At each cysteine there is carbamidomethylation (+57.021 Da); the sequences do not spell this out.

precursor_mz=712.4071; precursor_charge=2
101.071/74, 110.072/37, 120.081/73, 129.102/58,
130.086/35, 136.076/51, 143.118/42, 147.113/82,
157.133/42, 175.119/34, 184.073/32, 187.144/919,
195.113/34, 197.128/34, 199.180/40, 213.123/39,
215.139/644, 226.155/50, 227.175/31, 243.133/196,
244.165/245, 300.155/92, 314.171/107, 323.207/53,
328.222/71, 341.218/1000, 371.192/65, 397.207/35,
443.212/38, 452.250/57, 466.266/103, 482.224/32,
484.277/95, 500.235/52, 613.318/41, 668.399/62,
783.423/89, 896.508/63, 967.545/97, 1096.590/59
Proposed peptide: TLLEAIDAIE[Methyl]PPK
Confidence: 0.90
PTMs: methylation on E10; Molecular formula: C65H110N14O21; Calculated mass: 1422.7970 Da; Intensity explained: 87%; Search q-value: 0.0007; Source protein: Elongation factor 1-alpha (tef-1, Q01372); Position in protein: 226-238; Organism: Neurospora crassa; Measured neutral mass: 1422.800 Da
Ions assigned: 147.113 -> y1 | 244.165 -> y2 | 341.218 -> y3 | 484.277 -> y4 | 668.399 -> y6 | 783.423 -> y7 | 896.508 -> y8 | 967.545 -> y9 | 1096.590 -> y10 | 215.139 -> b2 | 328.222 -> b3 | 129.102 -> y1-H2O | 130.086 -> y1-NH3 | 226.155 -> y2-H2O | 323.207 -> y3-H2O | 466.266 -> y4-H2O | 197.128 -> b2-H2O | 187.144 -> a2 | 195.113 -> PP internal | 199.180 -> LL-CO internal | 227.175 -> LL internal | 243.133 -> LE internal | 300.155 -> AID internal | 314.171 -> LEA internal | 371.192 -> AIDA internal | 443.212 -> DAIE[Methyl] internal

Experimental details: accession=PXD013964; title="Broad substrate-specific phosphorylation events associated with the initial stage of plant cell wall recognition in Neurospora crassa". organism=Neurospora crassa. Sample details: strain: FGSC 2489; genotype: wild type; medium: Vogel's salts, pre-grown on 2% sucrose; treatment: glucomannodextrins; dose: 2 mM; time: 2 minute. Digestion: trypsin. MS/MS acquired on Q Exactive.